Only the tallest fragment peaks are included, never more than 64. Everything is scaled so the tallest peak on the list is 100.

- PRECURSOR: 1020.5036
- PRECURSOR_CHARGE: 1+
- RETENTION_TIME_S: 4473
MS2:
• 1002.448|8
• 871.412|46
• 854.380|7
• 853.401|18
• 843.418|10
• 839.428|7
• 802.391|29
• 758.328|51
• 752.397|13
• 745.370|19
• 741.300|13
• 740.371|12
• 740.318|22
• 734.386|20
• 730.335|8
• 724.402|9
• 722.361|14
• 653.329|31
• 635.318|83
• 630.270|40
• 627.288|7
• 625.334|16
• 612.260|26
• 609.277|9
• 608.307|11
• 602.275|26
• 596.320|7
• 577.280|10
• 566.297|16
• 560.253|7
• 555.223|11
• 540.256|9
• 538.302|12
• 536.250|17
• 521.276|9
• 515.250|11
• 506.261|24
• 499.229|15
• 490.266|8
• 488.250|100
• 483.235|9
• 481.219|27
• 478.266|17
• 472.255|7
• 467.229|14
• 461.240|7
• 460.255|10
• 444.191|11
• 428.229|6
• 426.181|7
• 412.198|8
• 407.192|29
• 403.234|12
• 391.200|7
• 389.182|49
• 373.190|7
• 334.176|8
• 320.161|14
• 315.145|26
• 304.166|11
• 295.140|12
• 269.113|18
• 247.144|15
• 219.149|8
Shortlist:
#1 SVYGVFVSY (confident, 99%)
Formula: C50H69N9O14
Mass error: -0.1 ppm
Intensity explained: 42%
Backbone bonds with an ion: 5 of 8
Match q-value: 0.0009
From protein: Kinesin-like protein KIF23 (KIF23, Q02241)
Protein's organism: Homo sapiens
Observed mass: 1019.496 Da
Stretches of unproven order: S1-G4
Matched peaks: 269.113 is y2, 304.166 is int GVF, 320.161 is int VYG, 334.176 is int FVS, 389.182 is b4-H2O, 403.234 is int GVFV, 407.192 is b4, 467.229 is int YGVF, 478.266 is a5, 488.250 is b5-H2O, 506.261 is b5, 515.250 is y4, 625.334 is a6, 635.318 is b6-H2O, 653.329 is b6, 724.402 is a7, 734.386 is b7-H2O, 752.397 is b7, 839.428 is b8

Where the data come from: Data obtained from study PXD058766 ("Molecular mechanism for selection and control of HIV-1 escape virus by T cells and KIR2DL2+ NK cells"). Organisms in this study: Homo sapiens and Human immunodeficiency virus 1. Experimental condition: strain: CD4.221-C*12:02; material: B lymphoblastoid cells; treatment: HIV-1 NL4-3 PolV472A infection; genotype: virus Pol V472A mutant; time: 3 days post infection; extract: HLA class I peptides (W6/32 immunoprecipitation); fraction: even fraction pool. Protease digestion: not performed. Mass spectrometer: Q Exactive HF.